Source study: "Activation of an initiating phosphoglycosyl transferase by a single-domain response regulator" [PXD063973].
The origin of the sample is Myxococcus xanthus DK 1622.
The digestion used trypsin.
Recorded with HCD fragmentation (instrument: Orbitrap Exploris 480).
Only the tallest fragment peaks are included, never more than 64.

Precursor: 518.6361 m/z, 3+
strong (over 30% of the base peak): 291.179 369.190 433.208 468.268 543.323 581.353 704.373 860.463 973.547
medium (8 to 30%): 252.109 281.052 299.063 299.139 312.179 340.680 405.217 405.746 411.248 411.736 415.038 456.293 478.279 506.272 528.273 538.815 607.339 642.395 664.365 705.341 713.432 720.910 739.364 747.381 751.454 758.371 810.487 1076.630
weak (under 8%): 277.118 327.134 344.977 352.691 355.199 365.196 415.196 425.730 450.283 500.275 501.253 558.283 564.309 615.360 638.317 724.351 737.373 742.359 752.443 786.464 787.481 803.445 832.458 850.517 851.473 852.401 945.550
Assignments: y2 = 312.179, y3 = 411.248, y4 = 468.268, y5 = 581.353, y5^2 = 291.179, y7 = 751.454, y8 = 850.517, y10 = 1076.630, y10^2 = 538.815, y11^2 = 607.339, y12^2 = 664.365, y13^2 = 720.910, b4 = 478.279, b6 = 704.373, b6^2 = 352.691, b7 = 803.445, b8 = 860.463, b9 = 973.547, a4 = 450.283, a9 = 945.550, int NH = 252.109, int INH = 365.196
Leading candidate: IINHPEVGILGVHR
Estimated confidence: 0.99
Other contenders: none
PTMs: none | Precursor error: +1.7 ppm | Backbone bonds with an ion: 11 of 13 | Protein's organism: Myxococcus xanthus | Precursor neutral mass: 1552.886 Da | Order not fixed by the main ion series: P5-E6, H13-R14